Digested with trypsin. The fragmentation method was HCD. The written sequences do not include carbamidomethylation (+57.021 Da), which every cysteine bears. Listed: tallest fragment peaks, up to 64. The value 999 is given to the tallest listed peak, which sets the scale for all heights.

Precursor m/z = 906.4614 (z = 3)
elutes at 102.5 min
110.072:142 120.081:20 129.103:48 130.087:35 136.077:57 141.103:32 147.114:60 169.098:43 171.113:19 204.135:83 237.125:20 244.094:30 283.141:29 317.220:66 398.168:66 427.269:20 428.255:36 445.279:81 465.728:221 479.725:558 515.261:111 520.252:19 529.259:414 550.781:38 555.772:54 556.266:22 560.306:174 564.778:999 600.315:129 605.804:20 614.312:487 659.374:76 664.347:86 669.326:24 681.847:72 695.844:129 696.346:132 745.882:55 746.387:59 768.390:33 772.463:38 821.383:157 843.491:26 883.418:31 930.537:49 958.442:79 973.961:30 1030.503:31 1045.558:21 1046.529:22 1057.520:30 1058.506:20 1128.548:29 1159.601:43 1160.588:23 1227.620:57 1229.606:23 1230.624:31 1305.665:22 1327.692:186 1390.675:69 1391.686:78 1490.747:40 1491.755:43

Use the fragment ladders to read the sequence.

Precursor m/z 906.4614, charge 3+, neutral mass 2716.362 Da.

Reading from the C-terminal end, the y series starts at water plus a proton (19.018):
y1 147.114: +128.096 = K
y2 204.135: +57.021 = G
y3 317.220: +113.085 = L/I
y4 445.279: +128.059 = Q
y5 560.306: +115.027 = possibly D
y6 659.374: +99.068 = V
y7 772.463: +113.089 = L/I
y8 843.491: +71.028 = A
y9 930.537: +87.046 = S
y10 1045.558: +115.021 = D
y11 1159.601: +114.043 = N
y13 1327.692: +168.091 = perhaps A + P (order unknown)
y14 1490.747: +163.055 = Y
Remainder from the last y ion to MH+: 1226.62 = an open gap

The b series is read from the N-terminus and starts from a proton (1.007):
b? 821.383: +820.376 = an open gap
b? 958.442: +137.059 = H
b? 1057.520: +99.078 = V
b? 1128.548: +71.028 = A
b? 1227.620: +99.072 = V
b? 1390.675: +163.055 = Y

So far the sequence reads <820.376>HVAVY<168.091>NDSALV<115.027>QLGK, with masses in place of the unread parts. Mass does not tell L from I, so L stands for either.

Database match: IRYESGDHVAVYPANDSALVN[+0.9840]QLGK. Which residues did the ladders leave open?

820.376 = IRYESGD (calculated 820.372)
168.091 = PA (calculated 168.090)
115.027 = N[+0.9840] (calculated 115.027)
The whole peptide comes to 2716.346 Da, against 2716.362 measured.

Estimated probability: 0.99
Identified fragments:
110.072 Imm-H
129.103 y1-H2O
130.087 y1-NH3
136.077 Imm-Y
141.103 internal PA-CO
147.114 y1
169.098 internal PA
171.113 internal VA
204.135 y2
244.094 internal N[+0.9840]Q
283.141 internal PAN
317.220 y3
398.168 internal PAND
427.269 y4-H2O
428.255 y4-NH3
445.279 y4
479.725 b8^2+
520.252 b9-H2O^2+
529.259 b9^2+
555.772 b10-H2O^2+
556.266 b10-NH3^2+
560.306 y5
564.778 b10^2+
605.804 b11-NH3^2+
614.312 b11^2+
659.374 y6
664.347 y13^2+
695.844 b12^2+
696.346 b12^2+ 13C
745.882 y14^2+
746.387 y14^2+ 13C
772.463 y7
821.383 b7
843.491 y8
930.537 y9
958.442 b8
1045.558 y10
1057.520 b9
1128.548 b10
1159.601 y11
1227.620 b11
1327.692 y13
1390.675 b12
1391.686 b12 13C
1490.747 y14
1491.755 y14 13C